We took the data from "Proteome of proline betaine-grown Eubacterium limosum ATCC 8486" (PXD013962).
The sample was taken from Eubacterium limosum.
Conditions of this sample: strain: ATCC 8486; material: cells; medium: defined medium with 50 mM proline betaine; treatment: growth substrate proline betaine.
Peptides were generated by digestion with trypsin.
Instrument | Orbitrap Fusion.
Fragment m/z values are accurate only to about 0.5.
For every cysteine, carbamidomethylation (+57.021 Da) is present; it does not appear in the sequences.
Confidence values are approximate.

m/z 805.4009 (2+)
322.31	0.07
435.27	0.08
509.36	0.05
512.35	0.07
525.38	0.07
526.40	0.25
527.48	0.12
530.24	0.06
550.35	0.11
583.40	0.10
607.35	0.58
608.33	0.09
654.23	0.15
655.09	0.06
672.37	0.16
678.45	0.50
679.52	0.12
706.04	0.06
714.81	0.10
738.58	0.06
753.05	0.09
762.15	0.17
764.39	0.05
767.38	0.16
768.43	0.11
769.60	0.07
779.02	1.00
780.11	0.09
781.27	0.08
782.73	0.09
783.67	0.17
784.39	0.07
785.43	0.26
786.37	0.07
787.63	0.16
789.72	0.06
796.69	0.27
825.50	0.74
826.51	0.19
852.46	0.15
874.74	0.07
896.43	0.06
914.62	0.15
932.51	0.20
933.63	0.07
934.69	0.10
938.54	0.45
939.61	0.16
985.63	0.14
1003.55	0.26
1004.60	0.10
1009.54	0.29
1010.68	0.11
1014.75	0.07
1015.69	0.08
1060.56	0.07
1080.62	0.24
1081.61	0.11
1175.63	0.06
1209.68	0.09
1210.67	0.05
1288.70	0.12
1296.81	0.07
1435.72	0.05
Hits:
  AGAGGSEAALFAGDLFR - 99%
Mods: none | Elemental formula: C71H108N20O23 | Monoisotopic mass: 1608.7896 Da | Cleavages seen: 13 of 16 | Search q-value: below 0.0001 | Source protein: Peptide chain release factor 1 (prfA, A0AAC9QTY3) | Position in protein: 117-133
Annotated peaks:
322.31	0.07 <y2>
435.27	0.08 <y3>
509.36	0.05 <unassigned>
512.35	0.07 <b7-H2O>
525.38	0.07 <unassigned>
526.40	0.25 <unassigned>
527.48	0.12 <unassigned>
530.24	0.06 <b7>
550.35	0.11 <y4>
583.40	0.10 <b8-H2O>
607.35	0.58 <y5>
608.33	0.09 <y5 isotope>
654.23	0.15 <unassigned>
655.09	0.06 <unassigned>
672.37	0.16 <b9>
678.45	0.50 <y6>
679.52	0.12 <y6 isotope>
706.04	0.06 <y14 2+>
714.81	0.10 <unassigned>
738.58	0.06 <unassigned>
753.05	0.09 <unassigned>
762.15	0.17 <unassigned>
764.39	0.05 <unassigned>
767.38	0.16 <b10-H2O>
768.43	0.11 <b10-H2O isotope>
769.60	0.07 <unassigned>
779.02	1.00 <unassigned>
780.11	0.09 <unassigned>
781.27	0.08 <unassigned>
782.73	0.09 <unassigned>
783.67	0.17 <unassigned>
784.39	0.07 <unassigned>
785.43	0.26 <b10>
786.37	0.07 <b10 isotope>
787.63	0.16 <unassigned>
789.72	0.06 <unassigned>
796.69	0.27 <p-H2O 2+>
825.50	0.74 <y7>
826.51	0.19 <y7 isotope>
852.46	0.15 <unassigned>
874.74	0.07 <unassigned>
896.43	0.06 <unassigned>
914.62	0.15 <unassigned>
932.51	0.20 <b11>
933.63	0.07 <b11 isotope>
934.69	0.10 <unassigned>
938.54	0.45 <y8>
939.61	0.16 <y8 isotope>
985.63	0.14 <unassigned>
1003.55	0.26 <b12>
1004.60	0.10 <b12 isotope>
1009.54	0.29 <y9>
1010.68	0.11 <y9 isotope>
1014.75	0.07 <unassigned>
1015.69	0.08 <unassigned>
1060.56	0.07 <b13>
1080.62	0.24 <y10>
1081.61	0.11 <y10 isotope>
1175.63	0.06 <b14>
1209.68	0.09 <y11>
1210.67	0.05 <y11 isotope>
1288.70	0.12 <b15>
1296.81	0.07 <y12>
1435.72	0.05 <b16>